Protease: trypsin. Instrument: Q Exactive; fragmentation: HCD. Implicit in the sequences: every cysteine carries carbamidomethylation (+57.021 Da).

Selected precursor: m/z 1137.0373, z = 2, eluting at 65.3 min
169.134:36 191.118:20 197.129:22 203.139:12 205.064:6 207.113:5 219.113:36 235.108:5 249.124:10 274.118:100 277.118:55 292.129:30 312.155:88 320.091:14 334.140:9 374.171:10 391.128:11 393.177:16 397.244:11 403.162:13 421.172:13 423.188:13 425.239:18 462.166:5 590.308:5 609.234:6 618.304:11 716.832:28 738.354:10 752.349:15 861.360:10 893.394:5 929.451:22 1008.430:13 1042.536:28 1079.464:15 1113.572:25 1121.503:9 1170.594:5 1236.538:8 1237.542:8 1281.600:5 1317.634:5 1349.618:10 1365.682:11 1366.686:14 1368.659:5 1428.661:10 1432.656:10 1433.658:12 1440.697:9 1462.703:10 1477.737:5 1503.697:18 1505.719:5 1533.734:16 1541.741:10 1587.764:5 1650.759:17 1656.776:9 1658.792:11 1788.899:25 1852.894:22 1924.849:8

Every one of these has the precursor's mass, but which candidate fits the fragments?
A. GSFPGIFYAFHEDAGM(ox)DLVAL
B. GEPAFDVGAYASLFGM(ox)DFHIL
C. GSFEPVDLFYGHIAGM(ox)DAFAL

Answer: C

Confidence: 99%
Annotation:
mz,ion
274.12,b3-18
312.16,internal PVD
292.13,b3
1788.90,y17-64
1852.89,y17
425.24,internal PVDL
1533.73,b14
393.18,a4
320.09,internal GM(ox)D
403.16,b4-18
421.17,b4
203.14,y2
391.13,internal AGM(ox)D
1349.62,b12
1428.66,y13
1462.70,b13
1541.74,y14
374.17,internal FEP
334.14,internal DAF
1656.78,y15
1281.60,y12